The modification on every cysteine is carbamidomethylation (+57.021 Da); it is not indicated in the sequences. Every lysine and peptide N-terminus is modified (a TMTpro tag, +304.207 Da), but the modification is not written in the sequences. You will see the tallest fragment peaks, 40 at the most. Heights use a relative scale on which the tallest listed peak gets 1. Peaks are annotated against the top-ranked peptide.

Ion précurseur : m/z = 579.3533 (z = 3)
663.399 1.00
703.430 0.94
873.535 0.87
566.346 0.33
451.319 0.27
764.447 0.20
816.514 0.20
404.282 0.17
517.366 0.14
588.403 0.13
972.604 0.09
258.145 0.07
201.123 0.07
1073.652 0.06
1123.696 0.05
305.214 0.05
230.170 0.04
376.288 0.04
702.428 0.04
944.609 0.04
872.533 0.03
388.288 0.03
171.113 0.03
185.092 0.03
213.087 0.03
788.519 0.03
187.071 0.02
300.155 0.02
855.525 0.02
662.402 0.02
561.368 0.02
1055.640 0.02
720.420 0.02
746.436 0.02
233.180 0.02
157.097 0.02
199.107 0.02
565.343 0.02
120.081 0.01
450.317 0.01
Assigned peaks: 451.319: y1 +K | 566.346: y2 +D | 663.399: y3 +P | 764.447: y4 +T | 404.282: b1 +V | 517.366: b2 +L | 588.403: b3 +A | 703.430: b4 +D | 816.514: b5 +L | 873.535: b6 +G | 972.604: b7 +V | 1073.652: b8 +T | 746.436: y4-H2O | 855.525: b6-H2O | 1055.640: b8-H2O | 376.288: a1 | 788.519: a5 | 944.609: a7 | 157.097: internal GV | 171.113: internal LG | 185.092: internal PD-CO | 187.071: internal AD | 199.107: internal TP | 201.123: internal VT | 213.087: internal PD | 258.145: internal GVT | 300.155: internal LAD | 305.214: whole tag
Interpretation: VLADLGVTPDK
Confidence: 99%
Modifications: only the fixed ones
Chemical formula: C66[13C]14H136N14[15N]4O23
Calculated mass: 1735.0377 Da
Mass error: +0.2 ppm
Explained intensity: 94%
Backbone bonds with an ion: 10 of 10
Protein: Protein kinase C epsilon type (Prkce, P09216)
Organism: Rattus norvegicus
Precursor neutral mass: 1735.038 Da
Order taken from the database: none

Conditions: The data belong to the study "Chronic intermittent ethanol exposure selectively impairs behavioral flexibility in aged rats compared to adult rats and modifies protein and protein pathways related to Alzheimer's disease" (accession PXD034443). The sample analysed here came from Rattus norvegicus. Conditions of this sample: material: hippocampus; time: young adult (8 weeks old at start); tmt mix: ethanol gavage and water gavage rats; fraction: 8. Enzyme used for proteolysis: trypsin. MS used: Q Exactive HF.